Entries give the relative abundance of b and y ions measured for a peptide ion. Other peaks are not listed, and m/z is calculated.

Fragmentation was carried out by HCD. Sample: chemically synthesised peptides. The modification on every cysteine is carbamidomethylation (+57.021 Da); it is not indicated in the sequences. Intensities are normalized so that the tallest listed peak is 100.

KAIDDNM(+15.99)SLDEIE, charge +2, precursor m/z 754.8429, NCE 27
148.060 / 58 = y1+;
200.139 / 4 = b2+;
261.145 / 70 = y2+;
313.223 / 18 = b3+;
402.681 / 7 = b7++;
428.250 / 10 = b4+;
446.197 / 13 = b8++;
502.740 / 8 = b9++;
505.214 / 4 = y4+;
543.277 / 8 = b5+;
560.253 / 54 = b10++;
624.774 / 49 = b11++;
657.320 / 6 = b6+;
804.356 / 23 = b7+;
891.388 / 26 = b8+;
1004.472 / 51 = b9+;
1119.499 / 38 = b10+;
1248.541 / 100 = b11+;
1361.625 / 5 = b12+

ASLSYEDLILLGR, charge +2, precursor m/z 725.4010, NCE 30
159.076 / 12 = b2+;
175.119 / 8 = y1+;
232.140 / 43 = y2+;
272.160 / 7 = b3+;
345.224 / 28 = y3+;
359.193 / 16 = b4+;
458.309 / 59 = y4+;
522.256 / 2 = b5+;
546.308 / 2 = y9++;
571.393 / 38 = y5+;
651.298 / 1 = b6+;
684.477 / 33 = y6+;
766.325 / 3 = b7+;
799.504 / 59 = y7+;
879.409 / 3 = b8+;
928.546 / 86 = y8+;
992.494 / 2 = b9+;
1091.609 / 79 = y9+;
1178.642 / 100 = y10+;
1291.726 / 9 = y11+

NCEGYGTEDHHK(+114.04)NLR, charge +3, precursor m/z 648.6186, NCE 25
275.081 / 37 = b2+;
404.123 / 16 = b3+;
459.754 / 10 = y6++;
461.145 / 6 = b4+;
517.268 / 4 = y7++;
632.313 / 9 = y9++;
644.384 / 4 = y4+;
660.824 / 49 = y10++;
742.355 / 20 = y11++;
770.866 / 100 = y12++;
781.443 / 3 = y5+;
835.388 / 100 = y13++;
915.403 / 12 = y14++